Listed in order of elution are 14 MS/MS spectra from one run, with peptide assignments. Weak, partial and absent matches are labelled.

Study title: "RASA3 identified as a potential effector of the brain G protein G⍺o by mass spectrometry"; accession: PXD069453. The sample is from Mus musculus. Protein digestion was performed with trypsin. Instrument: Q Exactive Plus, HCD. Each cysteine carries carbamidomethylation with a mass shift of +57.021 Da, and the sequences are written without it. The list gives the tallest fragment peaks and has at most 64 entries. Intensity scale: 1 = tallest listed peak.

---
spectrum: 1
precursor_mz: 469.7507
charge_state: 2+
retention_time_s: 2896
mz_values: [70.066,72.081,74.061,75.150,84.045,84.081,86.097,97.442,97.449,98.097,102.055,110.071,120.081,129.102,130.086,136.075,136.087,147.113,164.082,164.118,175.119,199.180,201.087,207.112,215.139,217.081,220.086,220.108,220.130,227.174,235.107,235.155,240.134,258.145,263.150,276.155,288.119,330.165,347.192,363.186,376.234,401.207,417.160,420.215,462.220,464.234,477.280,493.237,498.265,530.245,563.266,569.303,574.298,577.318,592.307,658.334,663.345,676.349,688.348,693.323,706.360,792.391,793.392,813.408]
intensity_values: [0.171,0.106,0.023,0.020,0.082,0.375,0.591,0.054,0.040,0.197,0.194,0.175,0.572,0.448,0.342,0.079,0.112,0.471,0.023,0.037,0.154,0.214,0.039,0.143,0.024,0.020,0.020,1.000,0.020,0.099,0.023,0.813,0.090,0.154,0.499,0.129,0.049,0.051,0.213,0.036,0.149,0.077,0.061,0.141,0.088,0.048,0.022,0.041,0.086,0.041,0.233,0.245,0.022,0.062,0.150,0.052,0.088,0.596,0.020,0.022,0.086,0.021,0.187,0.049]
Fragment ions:
mz,ion
147.11,y1 +K
276.16,y2 +E
347.19,y3 +A
462.22,y4 +D
563.27,y5 +T
676.35,y6 +L
813.41,y7 +H
263.15,b2 +(+26)-VH
376.23,b3 +L
477.28,b4 +T
592.31,b5 +D
663.35,b6 +A
792.39,b7 +E
129.10,y1-H2O
130.09,y1-NH3
258.15,y2-H2O
330.17,y3-NH3
658.33,y6-H2O
574.30,b5-H2O
98.10,a1
235.16,a2
201.09,int(AE)
215.14,int(LT)
217.08,int(TD)
288.12,int(TDA)
417.16,int(TDAE)
72.08,imm(V)
74.06,imm(T)
84.05,imm(E-H2O)
84.08,imm(K-NH3)
86.10,imm(L/I)
102.06,imm(E)
110.07,imm(H)
Possible peptides: {"(+26)-VHLTDAEK": "85%"}
Cleavages seen: 7 of 7

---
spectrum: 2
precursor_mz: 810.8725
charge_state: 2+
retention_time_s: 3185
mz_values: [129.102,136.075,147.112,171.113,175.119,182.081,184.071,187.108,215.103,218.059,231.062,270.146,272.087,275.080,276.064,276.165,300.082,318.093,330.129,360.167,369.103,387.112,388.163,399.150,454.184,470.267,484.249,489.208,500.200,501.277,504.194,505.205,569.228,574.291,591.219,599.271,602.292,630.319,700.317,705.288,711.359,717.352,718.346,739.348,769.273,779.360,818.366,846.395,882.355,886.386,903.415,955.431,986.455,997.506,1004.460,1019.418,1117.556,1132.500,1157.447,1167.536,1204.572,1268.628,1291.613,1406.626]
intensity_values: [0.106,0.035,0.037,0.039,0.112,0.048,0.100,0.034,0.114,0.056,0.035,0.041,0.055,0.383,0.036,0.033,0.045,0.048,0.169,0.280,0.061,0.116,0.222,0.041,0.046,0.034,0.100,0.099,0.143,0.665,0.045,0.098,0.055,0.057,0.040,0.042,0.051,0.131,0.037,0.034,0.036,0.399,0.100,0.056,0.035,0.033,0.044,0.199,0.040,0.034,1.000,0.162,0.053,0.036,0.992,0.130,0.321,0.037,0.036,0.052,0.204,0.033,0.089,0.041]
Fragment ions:
mz,ion
175.12,y1 +R
276.17,y2 +T
501.28,y4 +PQ
630.32,y5 +E
717.35,y6 +S
846.40,y7 +E
903.42,y8 +G
1004.46,y9 +T
1117.56,y10 +L
1204.57,y11 +S
1291.61,y12 +S
1406.63,y13 +N(deam)
215.10,b2 +VD
330.13,b3 +N(deam)
504.19,b5 +SS
484.25,y4-NH3
986.46,y9-H2O
399.15,b4-H2O
599.27,b6-H2O
700.32,b7-H2O
886.39,b9-H2O
187.11,a2
231.06,int(DN(deam))
300.08,int(DN(deam)S-H2O)
318.09,int(DN(deam)S)
Possible peptides: {"VDN(deam)SSLTGESEPQTR": "99%"}
Cleavages seen: 12 of 14

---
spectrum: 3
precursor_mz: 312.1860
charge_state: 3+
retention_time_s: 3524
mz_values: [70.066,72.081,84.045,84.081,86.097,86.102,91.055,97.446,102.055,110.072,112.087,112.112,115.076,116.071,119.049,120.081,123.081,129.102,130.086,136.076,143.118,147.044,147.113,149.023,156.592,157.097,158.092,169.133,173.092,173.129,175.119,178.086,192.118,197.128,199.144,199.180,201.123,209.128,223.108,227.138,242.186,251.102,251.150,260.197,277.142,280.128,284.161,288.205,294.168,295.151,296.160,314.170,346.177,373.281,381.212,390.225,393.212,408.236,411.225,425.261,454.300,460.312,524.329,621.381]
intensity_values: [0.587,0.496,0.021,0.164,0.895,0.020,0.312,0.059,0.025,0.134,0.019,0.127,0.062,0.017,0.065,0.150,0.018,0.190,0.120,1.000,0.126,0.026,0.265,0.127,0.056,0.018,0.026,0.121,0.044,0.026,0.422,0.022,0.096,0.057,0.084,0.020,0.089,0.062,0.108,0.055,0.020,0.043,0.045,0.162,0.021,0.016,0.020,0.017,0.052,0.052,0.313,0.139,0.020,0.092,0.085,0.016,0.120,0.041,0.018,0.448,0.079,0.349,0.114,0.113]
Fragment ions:
mz,ion
175.12,y1 +R
156.59,y2++ +H
425.26,y3 +L
524.33,y4 +V
621.38,y5 +P
227.14,b2 +(+26)-LS
314.17,b3 +S
411.23,b4 +P
158.09,y1-NH3
294.17,y2-H2O
295.15,y2-NH3
408.24,y3-NH3
209.13,b2-H2O
296.16,b3-H2O
393.21,b4-H2O
112.11,a1
199.14,a2
169.13,int(PV-CO)
197.13,int(PV)
251.15,int(LH)
284.16,int(SPV)
70.07,imm(P)
72.08,imm(V)
86.10,imm(L/I)
110.07,imm(H)
112.09,imm(R-NH3)
Possible peptides: {"(+26)-LSSPVLHR": "90%"}
Cleavages seen: 6 of 7

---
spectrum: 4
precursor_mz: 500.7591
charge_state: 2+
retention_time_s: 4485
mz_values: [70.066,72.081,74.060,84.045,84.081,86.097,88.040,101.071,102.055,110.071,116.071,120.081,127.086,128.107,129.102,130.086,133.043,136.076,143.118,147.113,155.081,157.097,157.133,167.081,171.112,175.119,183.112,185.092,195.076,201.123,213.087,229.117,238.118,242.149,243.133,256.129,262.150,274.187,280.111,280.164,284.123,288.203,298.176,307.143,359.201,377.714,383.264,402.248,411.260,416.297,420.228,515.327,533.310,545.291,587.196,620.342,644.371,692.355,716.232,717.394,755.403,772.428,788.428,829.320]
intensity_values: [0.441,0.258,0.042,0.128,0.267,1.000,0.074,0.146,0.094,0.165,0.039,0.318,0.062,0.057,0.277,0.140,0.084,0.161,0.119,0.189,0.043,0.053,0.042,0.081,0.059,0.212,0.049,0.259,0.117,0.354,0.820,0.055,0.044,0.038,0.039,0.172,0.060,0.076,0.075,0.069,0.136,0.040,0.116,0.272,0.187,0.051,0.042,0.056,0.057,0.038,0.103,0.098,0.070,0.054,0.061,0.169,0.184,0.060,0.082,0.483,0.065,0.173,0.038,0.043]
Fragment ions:
mz,ion
147.11,y1 +K
307.14,y2 +C
420.23,y3 +L
533.31,y4 +L
620.34,y5 +S
717.39,y6 +P
359.20,y6++
788.43,y7 +A
213.09,b2 +(+26)-EG
284.12,b3 +A
129.10,y1-H2O
130.09,y1-NH3
195.08,b2-H2O
185.09,a2
256.13,a3
183.11,int(SL-H2O)
201.12,int(SL)
280.16,int(PSL-H2O)
298.18,int(PSL)
411.26,int(PSLL)
70.07,imm(P)
84.05,imm(E-H2O)
84.08,imm(K-NH3)
86.10,imm(L/I)
102.06,imm(E)
133.04,imm(C(cam))
Possible peptides: {"(+26)-EGAPSLLCK": "85%"}
Cleavages seen: 7 of 8

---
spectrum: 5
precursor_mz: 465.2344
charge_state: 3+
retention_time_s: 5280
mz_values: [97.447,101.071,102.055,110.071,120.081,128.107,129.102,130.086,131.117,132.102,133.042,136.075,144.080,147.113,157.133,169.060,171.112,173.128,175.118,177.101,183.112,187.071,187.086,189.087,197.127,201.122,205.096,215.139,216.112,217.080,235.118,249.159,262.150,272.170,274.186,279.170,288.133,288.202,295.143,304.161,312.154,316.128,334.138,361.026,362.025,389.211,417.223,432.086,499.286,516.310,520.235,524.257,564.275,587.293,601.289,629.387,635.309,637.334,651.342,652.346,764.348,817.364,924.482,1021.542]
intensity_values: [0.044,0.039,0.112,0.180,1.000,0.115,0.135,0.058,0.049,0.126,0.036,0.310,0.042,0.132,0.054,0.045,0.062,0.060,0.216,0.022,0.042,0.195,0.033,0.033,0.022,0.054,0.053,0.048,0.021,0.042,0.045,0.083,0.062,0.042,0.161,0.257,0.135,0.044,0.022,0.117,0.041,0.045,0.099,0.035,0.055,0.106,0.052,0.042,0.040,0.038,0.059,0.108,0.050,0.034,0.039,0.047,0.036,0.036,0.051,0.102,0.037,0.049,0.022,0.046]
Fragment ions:
mz,ion
175.12,y1 +R
304.16,y2 +E
520.24,y4 +TD
201.12,b2 +IS
183.11,b2-H2O
312.15,b3-H2O
173.13,a2
102.06,imm(E)
Possible peptides: {"ISELTSELTDER isolated at M+1": "70%"}

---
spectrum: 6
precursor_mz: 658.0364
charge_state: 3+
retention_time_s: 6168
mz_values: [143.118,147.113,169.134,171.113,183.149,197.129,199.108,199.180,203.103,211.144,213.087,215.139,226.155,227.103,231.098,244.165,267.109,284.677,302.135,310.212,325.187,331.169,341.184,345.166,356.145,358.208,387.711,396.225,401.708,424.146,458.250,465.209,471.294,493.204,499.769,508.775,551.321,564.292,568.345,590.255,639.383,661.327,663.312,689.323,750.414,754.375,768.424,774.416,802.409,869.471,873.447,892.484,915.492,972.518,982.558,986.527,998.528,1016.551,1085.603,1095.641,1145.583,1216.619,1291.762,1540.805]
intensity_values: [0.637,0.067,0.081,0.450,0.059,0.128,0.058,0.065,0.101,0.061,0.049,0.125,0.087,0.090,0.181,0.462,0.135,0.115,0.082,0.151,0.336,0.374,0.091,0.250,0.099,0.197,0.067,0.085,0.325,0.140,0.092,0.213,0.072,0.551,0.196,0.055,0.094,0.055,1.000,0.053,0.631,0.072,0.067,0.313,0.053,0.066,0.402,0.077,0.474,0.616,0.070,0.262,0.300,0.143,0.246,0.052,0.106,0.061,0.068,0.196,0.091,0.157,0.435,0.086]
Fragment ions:
mz,ion
147.11,y1 +K
244.17,y2 +P
590.26,b5
802.41,b7 +IV
401.71,b7++
915.49,b8 +L
458.25,b8++
972.52,b9 +G
226.16,y2-H2O
869.47,y16-H2O++
199.11,b2-NH3
774.42,a7
Possible peptides: {"SKMQDIVLGTGFLSIHPK isolated at M+1": "45%"}

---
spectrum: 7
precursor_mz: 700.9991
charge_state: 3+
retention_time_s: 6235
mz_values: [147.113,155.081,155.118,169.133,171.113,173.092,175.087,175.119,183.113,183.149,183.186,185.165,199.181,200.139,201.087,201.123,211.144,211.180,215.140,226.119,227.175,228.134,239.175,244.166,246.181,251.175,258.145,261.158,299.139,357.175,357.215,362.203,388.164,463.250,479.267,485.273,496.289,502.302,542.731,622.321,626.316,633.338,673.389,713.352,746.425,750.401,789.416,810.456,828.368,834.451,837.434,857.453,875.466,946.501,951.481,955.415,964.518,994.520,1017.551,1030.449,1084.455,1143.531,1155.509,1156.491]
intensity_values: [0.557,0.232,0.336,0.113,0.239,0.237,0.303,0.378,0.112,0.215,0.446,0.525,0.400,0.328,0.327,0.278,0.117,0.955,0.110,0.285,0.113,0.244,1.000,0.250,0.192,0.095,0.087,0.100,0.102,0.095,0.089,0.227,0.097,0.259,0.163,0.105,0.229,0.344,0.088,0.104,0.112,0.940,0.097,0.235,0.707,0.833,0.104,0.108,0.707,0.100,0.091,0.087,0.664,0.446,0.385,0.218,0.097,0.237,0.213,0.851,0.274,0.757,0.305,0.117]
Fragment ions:
mz,ion
147.11,y1 +K
246.18,y2 +V
502.30,y4 +QQ
633.34,y5 +M
746.43,y6 +L
875.47,y7 +E
946.50,y8 +A
1017.55,y9 +A
496.29,b5
955.42,b10
1084.46,b11 +E
542.73,b11++
1155.51,b12 +A
357.22,y3-NH3
485.27,y4-NH3
857.45,y7-H2O
226.12,b2-NH3
479.27,b5-NH3
388.16,int(MQQ)
Possible peptides: {"KNPGVGN(deam)GDDEAAELMQQVK": "90%"}
Cleavages seen: 10 of 19

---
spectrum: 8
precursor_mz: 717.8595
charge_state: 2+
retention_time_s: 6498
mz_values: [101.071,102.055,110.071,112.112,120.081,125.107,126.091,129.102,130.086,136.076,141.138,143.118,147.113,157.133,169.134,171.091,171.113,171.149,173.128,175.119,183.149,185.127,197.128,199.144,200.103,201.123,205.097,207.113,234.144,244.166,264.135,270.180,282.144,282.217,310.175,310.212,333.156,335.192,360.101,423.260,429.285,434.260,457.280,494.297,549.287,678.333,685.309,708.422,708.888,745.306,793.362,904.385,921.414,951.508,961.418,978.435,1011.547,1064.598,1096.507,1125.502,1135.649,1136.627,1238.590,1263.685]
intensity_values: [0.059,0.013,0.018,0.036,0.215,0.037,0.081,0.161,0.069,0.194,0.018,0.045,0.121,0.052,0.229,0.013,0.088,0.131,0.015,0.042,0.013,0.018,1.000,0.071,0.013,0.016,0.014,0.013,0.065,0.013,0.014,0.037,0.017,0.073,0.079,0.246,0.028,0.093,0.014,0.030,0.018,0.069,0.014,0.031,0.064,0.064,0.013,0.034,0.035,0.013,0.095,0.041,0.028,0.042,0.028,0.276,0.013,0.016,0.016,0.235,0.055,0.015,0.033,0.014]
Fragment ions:
mz,ion
147.11,y1 +K
234.14,y2 +S
335.19,y3 +T
434.26,y4 +V
549.29,y5 +D
678.33,y6 +E
793.36,y7 +D
921.41,y8 +Q
978.44,y9 +G
1125.50,y10 +F
1238.59,y11 +I
197.13,b2 +(+26)-IG
310.21,b3 +I
457.28,b4 +F
129.10,y1-H2O
130.09,y1-NH3
904.39,y8-NH3
961.42,y9-NH3
112.11,a1
169.13,a2
282.22,a3
429.29,a4
143.12,int(GI-CO)
171.11,int(GI)
173.13,int(VT-CO)
201.12,int(VT)
205.10,int(FG)
333.16,int(FGQ)
360.10,int(DED)
101.07,imm(Q)
102.06,imm(E)
120.08,imm(F)
Possible peptides: {"(+26)-IGIFGQDEDVTSK": "85%"}
Cleavages seen: 11 of 12

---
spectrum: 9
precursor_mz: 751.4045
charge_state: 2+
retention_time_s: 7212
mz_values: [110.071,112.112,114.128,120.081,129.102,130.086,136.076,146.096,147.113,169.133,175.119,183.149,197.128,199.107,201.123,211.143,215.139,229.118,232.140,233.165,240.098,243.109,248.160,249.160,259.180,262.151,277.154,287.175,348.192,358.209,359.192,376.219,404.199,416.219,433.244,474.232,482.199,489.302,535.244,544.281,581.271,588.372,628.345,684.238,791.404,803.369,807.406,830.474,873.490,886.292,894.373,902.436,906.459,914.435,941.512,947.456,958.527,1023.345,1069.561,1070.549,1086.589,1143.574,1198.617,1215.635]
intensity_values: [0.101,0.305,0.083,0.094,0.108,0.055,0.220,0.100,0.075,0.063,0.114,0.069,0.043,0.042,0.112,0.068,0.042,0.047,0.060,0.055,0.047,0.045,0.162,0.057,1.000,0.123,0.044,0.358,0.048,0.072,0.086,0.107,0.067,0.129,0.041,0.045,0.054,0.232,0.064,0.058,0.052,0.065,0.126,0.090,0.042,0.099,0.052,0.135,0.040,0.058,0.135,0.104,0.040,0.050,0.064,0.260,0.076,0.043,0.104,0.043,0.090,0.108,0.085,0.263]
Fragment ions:
mz,ion
147.11,y1 +K
248.16,y2 +T
376.22,y3 +Q
489.30,y4 +L
588.37,y5 +V
830.47,y7 +NQ
958.53,y8 +Q
1086.59,y9 +Q
1215.64,y10 +E
287.18,b2 +(+26)-FL
416.22,b3 +E
544.28,b4 +Q
914.44,b7 +QNQ
129.10,y1-H2O
130.09,y1-NH3
358.21,y3-H2O
359.19,y3-NH3
941.51,y8-NH3
1069.56,y9-NH3
1198.62,y10-NH3
146.10,a1
259.18,a2
243.11,int(QN)
120.08,imm(F)
Possible peptides: {"(+26)-FLEQQNQVLQTK": "80%"}

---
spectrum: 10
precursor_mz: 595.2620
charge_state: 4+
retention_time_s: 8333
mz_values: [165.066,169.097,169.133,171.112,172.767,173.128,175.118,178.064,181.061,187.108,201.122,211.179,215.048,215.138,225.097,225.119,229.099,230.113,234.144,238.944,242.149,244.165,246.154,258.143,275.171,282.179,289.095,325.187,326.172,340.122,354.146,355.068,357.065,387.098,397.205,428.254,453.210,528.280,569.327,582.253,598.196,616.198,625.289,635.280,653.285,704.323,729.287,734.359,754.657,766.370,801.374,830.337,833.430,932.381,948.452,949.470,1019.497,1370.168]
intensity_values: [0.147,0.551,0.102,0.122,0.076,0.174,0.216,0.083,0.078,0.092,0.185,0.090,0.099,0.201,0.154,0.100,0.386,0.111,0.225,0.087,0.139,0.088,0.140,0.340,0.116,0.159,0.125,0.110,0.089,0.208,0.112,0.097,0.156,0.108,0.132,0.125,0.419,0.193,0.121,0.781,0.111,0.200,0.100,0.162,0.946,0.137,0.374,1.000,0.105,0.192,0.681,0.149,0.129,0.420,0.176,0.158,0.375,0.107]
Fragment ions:
mz,ion
234.14,y2 +SK
528.28,y4 +FF
932.38,y7 +ECD
225.10,b2 +HS
340.12,b3 +D
453.21,b4 +L
582.25,b5 +E
653.29,b6 +A
766.37,b7 +L
625.29,y5-H2O
635.28,b6-H2O
Possible peptides: {"HSDLEALCQDFKECDFFSK isolated at M+2": "95%"}
Cleavages seen: 9 of 18

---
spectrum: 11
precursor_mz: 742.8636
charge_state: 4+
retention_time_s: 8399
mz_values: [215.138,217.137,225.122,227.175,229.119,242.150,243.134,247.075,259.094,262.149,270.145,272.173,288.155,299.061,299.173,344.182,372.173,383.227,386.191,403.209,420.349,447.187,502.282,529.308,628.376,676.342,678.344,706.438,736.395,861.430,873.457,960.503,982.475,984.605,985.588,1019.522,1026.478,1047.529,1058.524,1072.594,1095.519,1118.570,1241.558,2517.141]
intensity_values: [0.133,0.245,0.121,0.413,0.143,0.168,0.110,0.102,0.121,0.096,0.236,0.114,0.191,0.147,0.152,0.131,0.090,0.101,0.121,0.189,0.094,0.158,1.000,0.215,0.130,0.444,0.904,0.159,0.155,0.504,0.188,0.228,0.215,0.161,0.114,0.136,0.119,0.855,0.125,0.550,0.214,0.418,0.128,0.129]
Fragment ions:
mz,ion
403.21,y3 +PMR
502.28,y4 +V
861.43,y7 +MLD
960.50,y8 +V
1047.53,y9 +S
1118.57,y10 +A
982.48,y18++
288.16,b3 +SIS
386.19,y3-NH3
243.13,y4-NH3++
1095.52,y20-NH3++
270.15,b3-H2O
383.23,b4-H2O
229.12,int(DL)
242.15,int(LQ)
247.08,int(MD)
447.19,int(SLMD)
Possible peptides: {"SISLMDLQDTHAAQAEHASVMLDVPMR isolated at M+2": "90%"}
Cleavages seen: 8 of 26

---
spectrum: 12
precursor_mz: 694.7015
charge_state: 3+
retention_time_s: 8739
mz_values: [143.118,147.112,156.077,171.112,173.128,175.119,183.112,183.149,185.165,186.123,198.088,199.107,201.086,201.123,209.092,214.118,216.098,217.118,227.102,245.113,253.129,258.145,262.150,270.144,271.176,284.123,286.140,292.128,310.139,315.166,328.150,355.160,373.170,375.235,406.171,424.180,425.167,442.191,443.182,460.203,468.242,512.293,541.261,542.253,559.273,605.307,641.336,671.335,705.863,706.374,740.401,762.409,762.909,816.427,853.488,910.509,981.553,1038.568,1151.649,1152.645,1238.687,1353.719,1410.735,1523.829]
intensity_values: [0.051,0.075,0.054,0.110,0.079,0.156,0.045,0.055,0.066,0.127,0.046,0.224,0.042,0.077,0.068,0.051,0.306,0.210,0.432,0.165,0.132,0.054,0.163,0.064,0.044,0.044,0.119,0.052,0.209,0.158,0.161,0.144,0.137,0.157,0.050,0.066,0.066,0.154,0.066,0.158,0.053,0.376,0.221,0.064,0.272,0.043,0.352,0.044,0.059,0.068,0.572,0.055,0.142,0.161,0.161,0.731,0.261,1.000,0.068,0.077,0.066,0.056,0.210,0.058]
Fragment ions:
mz,ion
175.12,y1 +R
262.15,y2 +S
375.24,y3 +L
512.29,y4 +H
641.34,y5 +E
740.40,y6 +V
853.49,y7 +I
910.51,y8 +G
981.55,y9 +A
1038.57,y10 +G
1151.65,y11 +L
1238.69,y12 +S
1353.72,y13 +D
1410.74,y14 +G
705.86,y14++
1523.83,y15 +L
762.41,y15++
245.11,b2 +(ac)-TT
460.20,b4 +TN
559.27,b5 +V
227.10,b2-H2O
328.15,b3-H2O
442.19,b4-H2O
443.18,b4-NH3
541.26,b5-H2O
217.12,a2
143.12,int(LG-CO)
171.11,int(LG)
173.13,int(SL-CO)
183.11,int(SL-H2O)
186.12,int(NV-CO)
198.09,int(TN-H2O)
201.12,int(SL)
214.12,int(NV)
216.10,int(TN)
258.15,int(SLG)
286.14,int(LGD)
315.17,int(TNV)
373.17,int(LGDS)
1152.65,y11 isotope
Possible peptides: {"(ac)-TTTNVLGDSLGAGIVEHLSR": "85%"}
Cleavages seen: 17 of 19

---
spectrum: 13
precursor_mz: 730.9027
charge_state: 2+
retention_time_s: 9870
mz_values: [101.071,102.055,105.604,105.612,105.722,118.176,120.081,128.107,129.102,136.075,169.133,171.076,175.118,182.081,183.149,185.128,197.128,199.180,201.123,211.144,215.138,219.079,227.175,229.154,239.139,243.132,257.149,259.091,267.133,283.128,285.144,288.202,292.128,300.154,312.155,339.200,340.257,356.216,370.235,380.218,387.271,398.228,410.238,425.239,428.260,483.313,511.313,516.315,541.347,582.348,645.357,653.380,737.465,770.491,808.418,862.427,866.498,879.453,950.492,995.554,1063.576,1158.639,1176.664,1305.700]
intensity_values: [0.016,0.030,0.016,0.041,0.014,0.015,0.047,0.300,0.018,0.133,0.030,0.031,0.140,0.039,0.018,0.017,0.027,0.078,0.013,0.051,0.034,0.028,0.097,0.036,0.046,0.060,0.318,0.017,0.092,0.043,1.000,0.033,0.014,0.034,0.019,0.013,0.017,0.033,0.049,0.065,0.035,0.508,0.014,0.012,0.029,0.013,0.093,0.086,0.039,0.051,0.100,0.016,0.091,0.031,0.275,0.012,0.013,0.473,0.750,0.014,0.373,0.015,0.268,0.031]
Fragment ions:
mz,ion
175.12,y1 +R
288.20,y2 +I
387.27,y3 +V
516.32,y4 +E
645.36,y5 +E
808.42,y6 +Y
879.45,y7 +A
950.49,y8 +A
1063.58,y9 +L
1176.66,y10 +L
1305.70,y11 +E
285.14,b2 +(ac)-LE
398.23,b3 +L
511.31,b4 +L
582.35,b5 +A
653.38,b6 +A
862.43,y7-NH3
1158.64,y10-H2O
267.13,b2-H2O
380.22,b3-H2O
128.11,a1
257.15,a2
370.24,a3
483.31,a4
185.13,int(LA)
199.18,int(LL-CO)
215.14,int(EL-CO)
227.18,int(LL)
243.13,int(EL)
259.09,int(EE)
356.22,int(ELL)
102.06,imm(E)
136.08,imm(Y)
Possible peptides: {"(ac)-LELLAAYEEVIR": "80%"}

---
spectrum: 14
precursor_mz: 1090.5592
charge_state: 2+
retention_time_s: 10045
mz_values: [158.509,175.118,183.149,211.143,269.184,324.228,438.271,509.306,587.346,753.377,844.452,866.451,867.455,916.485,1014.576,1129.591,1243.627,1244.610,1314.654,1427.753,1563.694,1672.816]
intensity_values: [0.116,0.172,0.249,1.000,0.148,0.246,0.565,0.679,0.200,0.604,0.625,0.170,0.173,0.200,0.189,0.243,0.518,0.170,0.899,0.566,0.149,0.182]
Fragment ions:
mz,ion
175.12,y1 +R
587.35,y5
844.45,y8 +GAE
1014.58,y10 +VA
1129.59,y11 +D
1243.63,y12 +N
1314.65,y13 +A
1427.75,y14 +L
211.14,b2 +(+26)-AL
324.23,b3 +I
438.27,b4 +N
509.31,b5 +A
753.38,b7 +DE
866.45,b8 +L
183.15,a2
867.46,b8 isotope
Possible peptides: {"(+26)-ALINADELANDVAGAEALLDR": "90%"}
Cleavages seen: 12 of 20